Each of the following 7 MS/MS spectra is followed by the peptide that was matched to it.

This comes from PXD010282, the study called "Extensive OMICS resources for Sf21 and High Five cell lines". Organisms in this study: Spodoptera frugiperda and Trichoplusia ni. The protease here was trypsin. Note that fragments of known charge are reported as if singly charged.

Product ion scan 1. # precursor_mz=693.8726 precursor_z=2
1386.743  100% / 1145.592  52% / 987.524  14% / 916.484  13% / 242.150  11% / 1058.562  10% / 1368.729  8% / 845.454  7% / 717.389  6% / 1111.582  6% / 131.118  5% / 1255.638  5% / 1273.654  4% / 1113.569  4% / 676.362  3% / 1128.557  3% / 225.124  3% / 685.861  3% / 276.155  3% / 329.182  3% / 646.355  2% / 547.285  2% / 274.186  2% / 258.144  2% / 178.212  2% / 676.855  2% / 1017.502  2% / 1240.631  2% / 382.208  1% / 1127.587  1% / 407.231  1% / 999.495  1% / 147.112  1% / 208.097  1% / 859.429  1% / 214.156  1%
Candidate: LQSAAAQAVRDEK, 99%
Monoisotopic mass: 1385.7263 Da
Precursor error: +3.1 ppm
Protein: E3 SUMO-protein ligase RanBP2-like (LOC113492734, A0A7E5VD10)
Residues whose order the peaks leave open: R10-D11
Marked peaks:
1386.743  100% [precursor] / 1145.592  52% [y11] / 987.524  14% [y9] / 916.484  13% [y8] / 242.150  11% [b2] / 1058.562  10% [y10] / 1368.729  8% [unknown] / 845.454  7% [y7] / 717.389  6% [y6] / 1111.582  6% [b11] / 131.118  5% [unknown] / 1255.638  5% [y12-H2O] / 1273.654  4% [y12] / 1113.569  4% [unknown] / 676.362  3% [unknown] / 1128.557  3% [y11-NH3] / 225.124  3% [b2-NH3] / 685.861  3% [unknown] / 276.155  3% [y2] / 329.182  3% [b3] / 646.355  2% [y5] / 547.285  2% [y4] / 274.186  2% [unknown] / 258.144  2% [y2-H2O] / 178.212  2% [unknown] / 676.855  2% [unknown] / 1017.502  2% [unknown] / 1240.631  2% [b12] / 382.208  1% [b4-H2O] / 1127.587  1% [y11-H2O] / 407.231  1% [unknown] / 999.495  1% [unknown] / 147.112  1% [y1] / 208.097  1% [unknown] / 859.429  1% [unknown] / 214.156  1% [a2]

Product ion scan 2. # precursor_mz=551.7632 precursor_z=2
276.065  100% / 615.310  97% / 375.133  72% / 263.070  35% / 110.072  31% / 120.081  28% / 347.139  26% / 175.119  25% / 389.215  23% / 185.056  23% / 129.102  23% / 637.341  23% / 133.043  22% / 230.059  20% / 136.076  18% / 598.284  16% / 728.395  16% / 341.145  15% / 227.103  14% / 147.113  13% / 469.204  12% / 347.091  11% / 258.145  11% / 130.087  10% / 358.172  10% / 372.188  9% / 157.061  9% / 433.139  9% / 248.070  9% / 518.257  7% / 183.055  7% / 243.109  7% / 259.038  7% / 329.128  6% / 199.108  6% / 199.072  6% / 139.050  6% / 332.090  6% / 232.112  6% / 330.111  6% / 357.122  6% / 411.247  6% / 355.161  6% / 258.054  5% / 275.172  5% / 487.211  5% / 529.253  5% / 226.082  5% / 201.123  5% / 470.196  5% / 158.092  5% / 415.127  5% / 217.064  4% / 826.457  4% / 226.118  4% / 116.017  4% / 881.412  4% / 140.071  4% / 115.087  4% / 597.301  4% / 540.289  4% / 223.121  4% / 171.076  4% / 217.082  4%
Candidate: C(+57.02)DVIPENQK, 99%
Monoisotopic mass: 1101.5125 Da
Precursor error: -0.6 ppm
Protein: Cytosolic purine 5'-nucleotidase isoform X2 (LOC118276080, A0A9R0DEJ2)
Residues whose order the peaks leave open: C1-D2
Marked peaks:
276.065  100% [b2] / 615.310  97% [y5] / 375.133  72% [b3] / 263.070  35% [unknown] / 110.072  31% [unknown] / 120.081  28% [unknown] / 347.139  26% [a3] / 175.119  25% [unknown] / 389.215  23% [y3] / 185.056  23% [unknown] / 129.102  23% [y1-H2O] / 637.341  23% [unknown] / 133.043  22% [a1] / 230.059  20% [unknown] / 136.076  18% [unknown] / 598.284  16% [y5-NH3] / 728.395  16% [y6] / 341.145  15% [PEN internal] / 227.103  14% [PE internal] / 147.113  13% [y1] / 469.204  12% [PENQ internal] / 347.091  11% [unknown] / 258.145  11% [y2-NH3] / 130.087  10% [y1-NH3] / 358.172  10% [unknown] / 372.188  9% [y3-NH3] / 157.061  9% [unknown] / 433.139  9% [unknown] / 248.070  9% [a2] / 518.257  7% [y4] / 183.055  7% [unknown] / 243.109  7% [NQ internal] / 259.038  7% [unknown] / 329.128  6% [unknown] / 199.108  6% [PE-CO internal] / 199.072  6% [unknown] / 139.050  6% [unknown] / 332.090  6% [unknown] / 232.112  6% [unknown] / 330.111  6% [unknown] / 357.122  6% [b3-H2O] / 411.247  6% [unknown] / 355.161  6% [unknown] / 258.054  5% [b2-H2O] / 275.172  5% [y2] / 487.211  5% [unknown] / 529.253  5% [unknown] / 226.082  5% [unknown] / 201.123  5% [unknown] / 470.196  5% [unknown] / 158.092  5% [unknown] / 415.127  5% [unknown] / 217.064  4% [unknown] / 826.457  4% [unknown] / 226.118  4% [unknown] / 116.017  4% [unknown] / 881.412  4% [unknown] / 140.071  4% [unknown] / 115.087  4% [unknown] / 597.301  4% [y5-H2O] / 540.289  4% [unknown] / 223.121  4% [unknown] / 171.076  4% [unknown] / 217.082  4% [unknown]

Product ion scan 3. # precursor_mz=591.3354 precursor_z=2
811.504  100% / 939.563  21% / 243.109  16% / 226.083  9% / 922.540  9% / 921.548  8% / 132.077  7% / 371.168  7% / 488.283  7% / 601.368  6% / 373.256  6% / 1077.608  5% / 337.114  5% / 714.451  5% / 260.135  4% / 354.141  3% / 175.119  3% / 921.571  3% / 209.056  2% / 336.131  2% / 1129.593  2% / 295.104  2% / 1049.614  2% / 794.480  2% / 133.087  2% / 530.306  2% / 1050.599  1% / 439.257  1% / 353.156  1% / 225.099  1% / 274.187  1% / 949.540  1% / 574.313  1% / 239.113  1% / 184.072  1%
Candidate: NQQPLLDVVR, 99%
Monoisotopic mass: 1180.6564 Da
Precursor error: -0.1 ppm
Residues whose order the peaks leave open: N1-Q2
Marked peaks:
811.504  100% [y7] / 939.563  21% [y8] / 243.109  16% [b2] / 226.083  9% [b2-NH3] / 922.540  9% [y8-NH3] / 921.548  8% [y8-H2O] / 132.077  7% [unknown] / 371.168  7% [b3] / 488.283  7% [y4] / 601.368  6% [y5] / 373.256  6% [y3] / 1077.608  5% [unknown] / 337.114  5% [unknown] / 714.451  5% [y6] / 260.135  4% [unknown] / 354.141  3% [b3-NH3] / 175.119  3% [y1] / 921.571  3% [unknown] / 209.056  2% [unknown] / 336.131  2% [unknown] / 1129.593  2% [unknown] / 295.104  2% [unknown] / 1049.614  2% [y9-H2O] / 794.480  2% [y7-NH3] / 133.087  2% [unknown] / 530.306  2% [unknown] / 1050.599  1% [y9-NH3] / 439.257  1% [PLLD internal] / 353.156  1% [b3-H2O] / 225.099  1% [b2-H2O] / 274.187  1% [y2] / 949.540  1% [unknown] / 574.313  1% [unknown] / 239.113  1% [unknown] / 184.072  1% [unknown]

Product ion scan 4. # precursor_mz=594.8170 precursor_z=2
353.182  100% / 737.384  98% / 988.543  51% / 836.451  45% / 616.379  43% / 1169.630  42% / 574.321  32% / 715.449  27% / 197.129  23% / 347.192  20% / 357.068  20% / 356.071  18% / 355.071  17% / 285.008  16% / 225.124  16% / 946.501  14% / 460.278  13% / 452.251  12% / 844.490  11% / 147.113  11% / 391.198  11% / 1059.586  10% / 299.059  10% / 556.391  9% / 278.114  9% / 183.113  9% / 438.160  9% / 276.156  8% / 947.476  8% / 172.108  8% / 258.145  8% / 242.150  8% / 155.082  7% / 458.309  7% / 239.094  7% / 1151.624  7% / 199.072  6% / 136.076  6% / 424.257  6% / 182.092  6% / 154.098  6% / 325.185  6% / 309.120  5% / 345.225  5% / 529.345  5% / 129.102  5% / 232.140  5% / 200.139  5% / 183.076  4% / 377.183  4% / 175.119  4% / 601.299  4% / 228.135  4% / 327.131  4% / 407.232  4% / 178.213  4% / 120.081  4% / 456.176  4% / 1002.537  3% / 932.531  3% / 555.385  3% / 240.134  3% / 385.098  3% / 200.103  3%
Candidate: (-17.03)-QLQVYNLAEK, 99%
Monoisotopic mass: 1187.6186 Da
Precursor error: +0.7 ppm
Residues whose order the peaks leave open: Q1-L2
Marked peaks:
353.182  100% [b3] / 737.384  98% [y6] / 988.543  51% [unknown] / 836.451  45% [y7] / 616.379  43% [unknown] / 1169.630  42% [unknown] / 574.321  32% [y5] / 715.449  27% [unknown] / 197.129  23% [a2] / 347.192  20% [y3] / 357.068  20% [unknown] / 356.071  18% [unknown] / 355.071  17% [unknown] / 285.008  16% [unknown] / 225.124  16% [b2] / 946.501  14% [y8-H2O] / 460.278  13% [y4] / 452.251  12% [b4] / 844.490  11% [unknown] / 147.113  11% [y1] / 391.198  11% [QVY internal] / 1059.586  10% [y9-H2O] / 299.059  10% [unknown] / 556.391  9% [unknown] / 278.114  9% [YN internal] / 183.113  9% [unknown] / 438.160  9% [unknown] / 276.156  8% [y2] / 947.476  8% [y8-NH3] / 172.108  8% [unknown] / 258.145  8% [y2-H2O] / 242.150  8% [LQ internal] / 155.082  7% [unknown] / 458.309  7% [unknown] / 239.094  7% [unknown] / 1151.624  7% [unknown] / 199.072  6% [unknown] / 136.076  6% [imm Y] / 424.257  6% [a4] / 182.092  6% [unknown] / 154.098  6% [unknown] / 325.185  6% [a3] / 309.120  5% [unknown] / 345.225  5% [unknown] / 529.345  5% [unknown] / 129.102  5% [y1-H2O] / 232.140  5% [unknown] / 200.139  5% [QV-CO internal] / 183.076  4% [unknown] / 377.183  4% [VYN internal] / 175.119  4% [unknown] / 601.299  4% [unknown] / 228.135  4% [QV internal] / 327.131  4% [unknown] / 407.232  4% [unknown] / 178.213  4% [unknown] / 120.081  4% [unknown] / 456.176  4% [unknown] / 1002.537  3% [unknown] / 932.531  3% [unknown] / 555.385  3% [unknown] / 240.134  3% [unknown] / 385.098  3% [unknown] / 200.103  3% [unknown]

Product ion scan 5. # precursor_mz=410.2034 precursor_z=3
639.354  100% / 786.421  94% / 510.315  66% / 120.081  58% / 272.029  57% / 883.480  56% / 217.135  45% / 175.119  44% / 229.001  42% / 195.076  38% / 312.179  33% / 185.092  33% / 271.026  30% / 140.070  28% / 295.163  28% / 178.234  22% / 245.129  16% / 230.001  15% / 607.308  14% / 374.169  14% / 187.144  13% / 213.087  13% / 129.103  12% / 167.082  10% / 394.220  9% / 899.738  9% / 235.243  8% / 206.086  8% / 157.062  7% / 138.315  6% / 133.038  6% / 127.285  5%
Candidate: ETDPFEVVHR, 99%
Monoisotopic mass: 1227.5884 Da
Precursor error: -0.0 ppm
Residues whose order the peaks leave open: E1-D3
Marked peaks:
639.354  100% [y5] / 786.421  94% [y6] / 510.315  66% [y4] / 120.081  58% [imm F] / 272.029  57% [unknown] / 883.480  56% [y7] / 217.135  45% [PF-CO internal] / 175.119  44% [y1] / 229.001  42% [unknown] / 195.076  38% [unknown] / 312.179  33% [y2] / 185.092  33% [unknown] / 271.026  30% [unknown] / 140.070  28% [unknown] / 295.163  28% [y7+++] / 178.234  22% [unknown] / 245.129  16% [PF internal] / 230.001  15% [unknown] / 607.308  14% [unknown] / 374.169  14% [PFE internal] / 187.144  13% [unknown] / 213.087  13% [b2-H2O] / 129.103  12% [unknown] / 167.082  10% [unknown] / 394.220  9% [y3-NH3] / 899.738  9% [unknown] / 235.243  8% [unknown] / 206.086  8% [unknown] / 157.062  7% [unknown] / 138.315  6% [unknown] / 133.038  6% [unknown] / 127.285  5% [unknown]

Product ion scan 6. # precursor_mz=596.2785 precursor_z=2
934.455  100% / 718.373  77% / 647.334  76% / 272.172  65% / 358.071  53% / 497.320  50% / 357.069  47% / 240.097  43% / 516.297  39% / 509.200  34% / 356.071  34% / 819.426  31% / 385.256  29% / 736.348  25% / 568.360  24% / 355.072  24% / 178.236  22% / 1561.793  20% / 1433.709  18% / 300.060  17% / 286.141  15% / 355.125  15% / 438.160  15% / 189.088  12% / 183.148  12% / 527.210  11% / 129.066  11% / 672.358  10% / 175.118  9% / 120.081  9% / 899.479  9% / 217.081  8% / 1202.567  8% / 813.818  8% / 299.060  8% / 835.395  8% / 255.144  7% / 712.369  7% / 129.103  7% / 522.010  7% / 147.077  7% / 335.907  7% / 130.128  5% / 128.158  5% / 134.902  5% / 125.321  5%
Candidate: EQDTAMMIPR, 99%
Monoisotopic mass: 1190.5424 Da
Precursor error: +0.1 ppm
Protein: Axin (LOC113494741, A0A7E5VL07)
Residues whose order the peaks leave open: E1-Q2
Marked peaks:
934.455  100% [y8] / 718.373  77% [y6] / 647.334  76% [y5] / 272.172  65% [y2] / 358.071  53% [unknown] / 497.320  50% [unknown] / 357.069  47% [unknown] / 240.097  43% [b2-H2O] / 516.297  39% [y4] / 509.200  34% [unknown] / 356.071  34% [unknown] / 819.426  31% [y7] / 385.256  29% [y3] / 736.348  25% [unknown] / 568.360  24% [unknown] / 355.072  24% [unknown] / 178.236  22% [unknown] / 1561.793  20% [unknown] / 1433.709  18% [unknown] / 300.060  17% [unknown] / 286.141  15% [unknown] / 355.125  15% [b3-H2O] / 438.160  15% [unknown] / 189.088  12% [DT-CO internal] / 183.148  12% [unknown] / 527.210  11% [b5-H2O] / 129.066  11% [unknown] / 672.358  10% [unknown] / 175.118  9% [y1] / 120.081  9% [unknown] / 899.479  9% [unknown] / 217.081  8% [DT internal] / 1202.567  8% [unknown] / 813.818  8% [unknown] / 299.060  8% [unknown] / 835.395  8% [unknown] / 255.144  7% [y2-NH3] / 712.369  7% [unknown] / 129.103  7% [unknown] / 522.010  7% [unknown] / 147.077  7% [unknown] / 335.907  7% [unknown] / 130.128  5% [unknown] / 128.158  5% [unknown] / 134.902  5% [unknown] / 125.321  5% [unknown]

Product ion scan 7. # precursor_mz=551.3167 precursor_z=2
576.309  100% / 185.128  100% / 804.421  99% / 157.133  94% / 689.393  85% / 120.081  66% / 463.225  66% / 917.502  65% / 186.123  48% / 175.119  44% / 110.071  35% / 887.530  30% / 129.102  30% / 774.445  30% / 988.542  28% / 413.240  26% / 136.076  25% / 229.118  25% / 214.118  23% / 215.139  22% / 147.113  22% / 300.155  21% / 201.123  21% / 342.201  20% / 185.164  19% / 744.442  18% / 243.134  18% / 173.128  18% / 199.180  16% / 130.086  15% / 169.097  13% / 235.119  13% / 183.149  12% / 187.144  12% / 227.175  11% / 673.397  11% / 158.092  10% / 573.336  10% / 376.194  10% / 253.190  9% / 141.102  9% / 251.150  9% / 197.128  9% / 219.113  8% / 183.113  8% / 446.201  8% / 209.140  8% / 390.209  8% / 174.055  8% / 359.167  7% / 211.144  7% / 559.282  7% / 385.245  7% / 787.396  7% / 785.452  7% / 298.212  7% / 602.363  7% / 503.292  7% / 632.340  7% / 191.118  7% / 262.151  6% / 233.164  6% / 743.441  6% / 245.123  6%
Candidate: LALSESLVNR, 99%
Monoisotopic mass: 1100.6190 Da
Precursor error: -0.1 ppm
Residues whose order the peaks leave open: E5-N9
Marked peaks:
576.309  100% [unknown] / 185.128  100% [b2] / 804.421  99% [y7] / 157.133  94% [a2] / 689.393  85% [unknown] / 120.081  66% [unknown] / 463.225  66% [unknown] / 917.502  65% [y8] / 186.123  48% [unknown] / 175.119  44% [y1] / 110.071  35% [unknown] / 887.530  30% [unknown] / 129.102  30% [unknown] / 774.445  30% [unknown] / 988.542  28% [y9] / 413.240  26% [unknown] / 136.076  25% [unknown] / 229.118  25% [unknown] / 214.118  23% [unknown] / 215.139  22% [unknown] / 147.113  22% [unknown] / 300.155  21% [unknown] / 201.123  21% [unknown] / 342.201  20% [unknown] / 185.164  19% [unknown] / 744.442  18% [unknown] / 243.134  18% [unknown] / 173.128  18% [unknown] / 199.180  16% [unknown] / 130.086  15% [unknown] / 169.097  13% [unknown] / 235.119  13% [unknown] / 183.149  12% [unknown] / 187.144  12% [unknown] / 227.175  11% [unknown] / 673.397  11% [unknown] / 158.092  10% [y1-NH3] / 573.336  10% [unknown] / 376.194  10% [unknown] / 253.190  9% [unknown] / 141.102  9% [unknown] / 251.150  9% [unknown] / 197.128  9% [unknown] / 219.113  8% [unknown] / 183.113  8% [unknown] / 446.201  8% [unknown] / 209.140  8% [unknown] / 390.209  8% [unknown] / 174.055  8% [unknown] / 359.167  7% [unknown] / 211.144  7% [unknown] / 559.282  7% [unknown] / 385.245  7% [b4] / 787.396  7% [y7-NH3] / 785.452  7% [unknown] / 298.212  7% [b3] / 602.363  7% [unknown] / 503.292  7% [unknown] / 632.340  7% [unknown] / 191.118  7% [unknown] / 262.151  6% [unknown] / 233.164  6% [unknown] / 743.441  6% [unknown] / 245.123  6% [unknown]